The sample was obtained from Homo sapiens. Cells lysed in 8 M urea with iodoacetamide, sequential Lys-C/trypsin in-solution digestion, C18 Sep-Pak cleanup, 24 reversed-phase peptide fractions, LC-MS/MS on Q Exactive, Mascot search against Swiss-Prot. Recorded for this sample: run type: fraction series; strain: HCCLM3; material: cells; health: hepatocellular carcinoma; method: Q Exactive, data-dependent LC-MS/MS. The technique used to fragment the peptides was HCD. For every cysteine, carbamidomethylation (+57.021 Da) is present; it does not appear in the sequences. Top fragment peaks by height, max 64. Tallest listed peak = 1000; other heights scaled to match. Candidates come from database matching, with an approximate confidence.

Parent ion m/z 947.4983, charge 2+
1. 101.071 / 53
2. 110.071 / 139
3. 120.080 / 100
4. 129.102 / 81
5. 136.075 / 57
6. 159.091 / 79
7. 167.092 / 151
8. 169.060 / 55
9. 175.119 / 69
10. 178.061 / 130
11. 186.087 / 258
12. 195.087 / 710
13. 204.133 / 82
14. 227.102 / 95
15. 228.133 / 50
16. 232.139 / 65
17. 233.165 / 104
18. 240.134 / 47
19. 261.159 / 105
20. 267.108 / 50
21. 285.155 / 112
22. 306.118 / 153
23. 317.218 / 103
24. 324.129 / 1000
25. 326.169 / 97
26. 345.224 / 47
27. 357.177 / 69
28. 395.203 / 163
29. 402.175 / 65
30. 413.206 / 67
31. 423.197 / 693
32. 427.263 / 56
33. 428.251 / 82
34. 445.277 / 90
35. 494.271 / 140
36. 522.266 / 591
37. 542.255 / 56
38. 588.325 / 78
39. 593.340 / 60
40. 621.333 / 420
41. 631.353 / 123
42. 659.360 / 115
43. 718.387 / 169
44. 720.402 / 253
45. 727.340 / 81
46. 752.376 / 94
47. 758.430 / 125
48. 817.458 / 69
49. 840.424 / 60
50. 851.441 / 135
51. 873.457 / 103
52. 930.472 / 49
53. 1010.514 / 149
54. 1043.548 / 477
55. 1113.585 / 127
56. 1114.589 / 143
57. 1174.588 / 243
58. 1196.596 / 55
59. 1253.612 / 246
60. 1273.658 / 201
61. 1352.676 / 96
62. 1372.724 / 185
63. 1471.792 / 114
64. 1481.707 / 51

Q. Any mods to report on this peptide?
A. No reportable modification.

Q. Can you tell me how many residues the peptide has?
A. The peptide is 17 residues long.

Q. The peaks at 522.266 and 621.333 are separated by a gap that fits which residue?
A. Difference 99.067, in line with valine (V) (residue mass 99.068).

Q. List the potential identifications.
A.
1. GHEVVVVMPEVSWQLGK: 0.99

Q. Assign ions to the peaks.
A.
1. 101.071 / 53 Q immonium
2. 110.071 / 139 H immonium
3. 120.080 / 100 unassigned
4. 129.102 / 81 y1-18
5. 136.075 / 57 unassigned
6. 159.091 / 79 W immonium
7. 167.092 / 151 a2
8. 169.060 / 55 unassigned
9. 175.119 / 69 unassigned
10. 178.061 / 130 unassigned
11. 186.087 / 258 unassigned
12. 195.087 / 710 b2
13. 204.133 / 82 y2
14. 227.102 / 95 internal PE
15. 228.133 / 50 unassigned
16. 232.139 / 65 unassigned
17. 233.165 / 104 unassigned
18. 240.134 / 47 unassigned
19. 261.159 / 105 unassigned
20. 267.108 / 50 internal HE
21. 285.155 / 112 unassigned
22. 306.118 / 153 b3-18
23. 317.218 / 103 y3
24. 324.129 / 1000 b3
25. 326.169 / 97 internal PEV
26. 345.224 / 47 unassigned
27. 357.177 / 69 unassigned
28. 395.203 / 163 a4
29. 402.175 / 65 internal SWQ
30. 413.206 / 67 unassigned
31. 423.197 / 693 b4
32. 427.263 / 56 y4-18
33. 428.251 / 82 y4-17
34. 445.277 / 90 y4
35. 494.271 / 140 a5
36. 522.266 / 591 b5
37. 542.255 / 56 unassigned
38. 588.325 / 78 unassigned
39. 593.340 / 60 a6
40. 621.333 / 420 b6
41. 631.353 / 123 y5
42. 659.360 / 115 unassigned
43. 718.387 / 169 y6
44. 720.402 / 253 b7
45. 727.340 / 81 internal PEVSWQ
46. 752.376 / 94 unassigned
47. 758.430 / 125 unassigned
48. 817.458 / 69 y7
49. 840.424 / 60 unassigned
50. 851.441 / 135 b8
51. 873.457 / 103 unassigned
52. 930.472 / 49 unassigned
53. 1010.514 / 149 unassigned
54. 1043.548 / 477 y9
55. 1113.585 / 127 unassigned
56. 1114.589 / 143 unassigned
57. 1174.588 / 243 y10
58. 1196.596 / 55 unassigned
59. 1253.612 / 246 unassigned
60. 1273.658 / 201 y11
61. 1352.676 / 96 unassigned
62. 1372.724 / 185 y12
63. 1471.792 / 114 y13
64. 1481.707 / 51 unassigned